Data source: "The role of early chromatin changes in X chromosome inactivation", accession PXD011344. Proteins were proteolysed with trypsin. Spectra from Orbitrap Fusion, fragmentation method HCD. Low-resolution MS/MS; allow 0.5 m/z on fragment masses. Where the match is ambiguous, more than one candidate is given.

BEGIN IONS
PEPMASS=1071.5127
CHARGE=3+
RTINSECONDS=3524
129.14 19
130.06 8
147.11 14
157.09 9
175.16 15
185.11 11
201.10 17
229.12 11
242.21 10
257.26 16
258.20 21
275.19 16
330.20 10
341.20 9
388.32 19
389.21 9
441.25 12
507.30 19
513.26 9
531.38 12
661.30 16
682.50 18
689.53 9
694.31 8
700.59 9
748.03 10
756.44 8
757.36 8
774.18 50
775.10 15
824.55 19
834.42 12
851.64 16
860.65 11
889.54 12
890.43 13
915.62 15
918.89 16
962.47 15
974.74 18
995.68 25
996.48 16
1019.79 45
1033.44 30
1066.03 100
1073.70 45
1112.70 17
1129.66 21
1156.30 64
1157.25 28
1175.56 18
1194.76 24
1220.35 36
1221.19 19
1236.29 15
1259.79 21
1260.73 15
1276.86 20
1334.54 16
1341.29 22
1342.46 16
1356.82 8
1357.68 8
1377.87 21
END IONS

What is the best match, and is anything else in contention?
DLTESDLKSADMGMATPSSSVERDSTILQK (prob. 99%)

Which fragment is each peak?
- 147.11: y1
- 275.19: y2
- 388.32: y3
- 689.53: y6
- 824.55: y15²⁺
- 1019.79: y19²⁺
- 1112.70: y21²⁺
- 1156.30: y22²⁺
- 1220.35: y23²⁺
- 1276.86: y24²⁺
- 1334.54: y25²⁺
- 1377.87: y26²⁺
- 995.68: y28³⁺
- 1033.44: y29³⁺
- 229.12: b2
- 330.20: b3
- 661.30: b6
- 1175.56: b11
- 682.50: b13²⁺
- 748.03: b14²⁺
- 1356.82: b26²⁺
- 129.14: y1-H2O
- 257.26: y2-H2O
- 258.20: y2-NH3
- 441.25: b4-H2O
- 756.44: b7-H2O
- 201.10: a2
- 774.18: b7 or y14²⁺

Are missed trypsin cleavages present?
2, after K8 and R23.